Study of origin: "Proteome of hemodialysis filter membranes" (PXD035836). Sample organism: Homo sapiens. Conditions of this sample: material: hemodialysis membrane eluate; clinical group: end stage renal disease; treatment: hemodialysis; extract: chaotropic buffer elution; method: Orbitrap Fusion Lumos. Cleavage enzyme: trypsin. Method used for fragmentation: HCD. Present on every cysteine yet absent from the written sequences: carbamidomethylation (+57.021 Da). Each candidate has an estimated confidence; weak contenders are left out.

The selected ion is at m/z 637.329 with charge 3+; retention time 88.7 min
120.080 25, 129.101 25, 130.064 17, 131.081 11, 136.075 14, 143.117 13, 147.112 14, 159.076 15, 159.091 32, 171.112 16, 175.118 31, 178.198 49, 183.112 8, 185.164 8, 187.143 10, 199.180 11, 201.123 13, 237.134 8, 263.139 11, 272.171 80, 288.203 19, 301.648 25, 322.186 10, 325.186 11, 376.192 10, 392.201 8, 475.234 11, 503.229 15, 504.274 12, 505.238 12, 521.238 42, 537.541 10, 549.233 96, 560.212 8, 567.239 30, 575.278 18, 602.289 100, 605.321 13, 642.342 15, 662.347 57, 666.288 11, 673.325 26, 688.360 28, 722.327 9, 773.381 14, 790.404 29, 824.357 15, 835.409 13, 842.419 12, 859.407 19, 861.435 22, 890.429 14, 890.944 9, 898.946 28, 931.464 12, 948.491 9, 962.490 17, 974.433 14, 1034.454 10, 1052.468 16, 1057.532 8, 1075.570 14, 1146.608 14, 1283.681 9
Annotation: 175.118 [y1], 288.203 [y2], 504.274 [y4], 605.321 [y5], 662.347 [y6], 790.404 [y7], 861.435 [y8], 962.490 [y9], 1075.570 [y10], 1146.608 [y11], 1283.681 [y12], 642.342 [y12 2+], 898.946 [y17 2+], 171.112 [b2], 835.409 [b8], 948.491 [b9], 773.381 [y7-NH3], 890.429 [y17-NH3 2+], 931.464 [b9-NH3], 143.117 [a2], 322.186 [int. IHA]
Match: LGNDNIHALTAQGTSELR
Chance of being right: 0.99
Other contenders: none found
Elemental formula: C79H132N26O29
Calculated monoisotopic mass: 1908.9654 Da
Share of listed intensity explained: 29%
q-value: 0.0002
Source protein: Ficolin-2 (FCN2, Q15485)
Position in protein: 175-192
Measured neutral mass: 1908.965 Da
Peptide ends: one end was not made by the enzyme